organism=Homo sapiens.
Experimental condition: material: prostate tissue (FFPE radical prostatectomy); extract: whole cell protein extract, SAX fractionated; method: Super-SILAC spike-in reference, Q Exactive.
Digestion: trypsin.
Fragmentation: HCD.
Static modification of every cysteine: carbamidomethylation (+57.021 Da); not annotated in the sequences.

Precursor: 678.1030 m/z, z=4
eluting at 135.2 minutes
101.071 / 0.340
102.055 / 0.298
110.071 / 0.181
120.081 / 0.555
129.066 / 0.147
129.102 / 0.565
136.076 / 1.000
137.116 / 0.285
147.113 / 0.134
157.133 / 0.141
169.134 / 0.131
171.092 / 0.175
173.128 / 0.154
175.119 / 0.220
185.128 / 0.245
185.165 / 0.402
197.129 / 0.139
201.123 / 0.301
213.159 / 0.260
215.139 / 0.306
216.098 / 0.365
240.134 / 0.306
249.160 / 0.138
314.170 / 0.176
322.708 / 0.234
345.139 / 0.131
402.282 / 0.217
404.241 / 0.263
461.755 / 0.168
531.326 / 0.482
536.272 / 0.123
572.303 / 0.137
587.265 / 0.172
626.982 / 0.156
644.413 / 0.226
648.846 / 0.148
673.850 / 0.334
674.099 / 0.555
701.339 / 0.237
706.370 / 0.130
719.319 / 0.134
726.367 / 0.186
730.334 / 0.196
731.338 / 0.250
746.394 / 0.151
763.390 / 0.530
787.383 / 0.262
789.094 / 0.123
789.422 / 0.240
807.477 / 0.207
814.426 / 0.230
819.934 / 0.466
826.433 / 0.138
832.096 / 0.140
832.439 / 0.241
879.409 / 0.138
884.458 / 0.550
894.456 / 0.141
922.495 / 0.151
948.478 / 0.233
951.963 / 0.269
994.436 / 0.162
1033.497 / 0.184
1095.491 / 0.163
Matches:
* TNEKVELQELNDRFAN(+0.98)YIEKVR 99%
PTMs: deamidation on N16
Calculated monoisotopic mass: 2708.3770 Da
Precursor mass error: +2.2 ppm
Intensity explained: 60%
Protein's organism: Homo sapiens
Annotated peaks:
101.071 / 0.340 (immonium Q)
102.055 / 0.298 (immonium E)
110.071 / 0.181 (n/a)
120.081 / 0.555 (immonium F)
129.066 / 0.147 (n/a)
129.102 / 0.565 (n/a)
136.076 / 1.000 (immonium Y)
137.116 / 0.285 (n/a)
147.113 / 0.134 (n/a)
157.133 / 0.141 (n/a)
169.134 / 0.131 (n/a)
171.092 / 0.175 (n/a)
173.128 / 0.154 (n/a)
175.119 / 0.220 (y1)
185.128 / 0.245 (n/a)
185.165 / 0.402 (n/a)
197.129 / 0.139 (n/a)
201.123 / 0.301 (n/a)
213.159 / 0.260 (n/a)
215.139 / 0.306 (n/a)
216.098 / 0.365 (b2)
240.134 / 0.306 (n/a)
249.160 / 0.138 (n/a)
314.170 / 0.176 (n/a)
322.708 / 0.234 (y5^2)
345.139 / 0.131 (b3)
402.282 / 0.217 (y3)
404.241 / 0.263 (y6^2)
461.755 / 0.168 (y7^2)
531.326 / 0.482 (y4)
536.272 / 0.123 (b9^2)
572.303 / 0.137 (b5)
587.265 / 0.172 (n/a)
626.982 / 0.156 (n/a)
644.413 / 0.226 (y5)
648.846 / 0.148 (y10^2)
673.850 / 0.334 (p-17^4)
674.099 / 0.555 (p-17^4+i)
701.339 / 0.237 (b6)
706.370 / 0.130 (y11^2)
719.319 / 0.134 (n/a)
726.367 / 0.186 (n/a)
730.334 / 0.196 (n/a)
731.338 / 0.250 (n/a)
746.394 / 0.151 (y18^3)
763.390 / 0.530 (y12^2)
787.383 / 0.262 (n/a)
789.094 / 0.123 (y19^3)
789.422 / 0.240 (y19^3+i)
807.477 / 0.207 (y6)
814.426 / 0.230 (b7)
819.934 / 0.466 (y13^2)
826.433 / 0.138 (n/a)
832.096 / 0.140 (y20^3)
832.439 / 0.241 (n/a)
879.409 / 0.138 (n/a)
884.458 / 0.550 (y14^2)
894.456 / 0.141 (b15^2)
922.495 / 0.151 (y7)
948.478 / 0.233 (y15^2)
951.963 / 0.269 (b16^2)
994.436 / 0.162 (n/a)
1033.497 / 0.184 (b17^2)
1095.491 / 0.163 (n/a)